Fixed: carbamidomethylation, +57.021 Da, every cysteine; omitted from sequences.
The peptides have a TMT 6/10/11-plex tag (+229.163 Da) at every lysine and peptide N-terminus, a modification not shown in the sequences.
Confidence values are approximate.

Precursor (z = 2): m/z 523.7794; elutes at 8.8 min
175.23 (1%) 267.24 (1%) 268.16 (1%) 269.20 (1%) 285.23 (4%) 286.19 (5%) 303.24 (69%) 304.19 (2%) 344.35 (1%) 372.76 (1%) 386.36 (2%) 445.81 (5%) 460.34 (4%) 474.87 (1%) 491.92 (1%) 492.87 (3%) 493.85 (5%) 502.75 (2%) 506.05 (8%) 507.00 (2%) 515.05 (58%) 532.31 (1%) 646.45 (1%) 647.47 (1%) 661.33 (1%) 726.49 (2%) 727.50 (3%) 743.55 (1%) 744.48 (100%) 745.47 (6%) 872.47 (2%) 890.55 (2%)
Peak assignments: 285.23 y2-H2O, 286.19 y2-NH3, 303.24 y2, 386.36 b1, 515.05 precursor-H2O^2, 727.50 b5-NH3, 744.48 b5, 745.47 b5+i, 872.47 b6
Interpretation: REGGDQR [confident]
Explained intensity: 83%
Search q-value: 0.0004
Protein match: Glutaminase kidney isoform, mitochondrial (GLS, O94925)
Precursor neutral mass: 1045.544 Da
Order not shown by the fragments: E2-D5

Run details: Species sampled: Homo sapiens. Protease used: trypsin. The instrument was Orbitrap Fusion Lumos, and the fragmentation method was CID. Expect fragment mass errors of up to 0.5 m/z.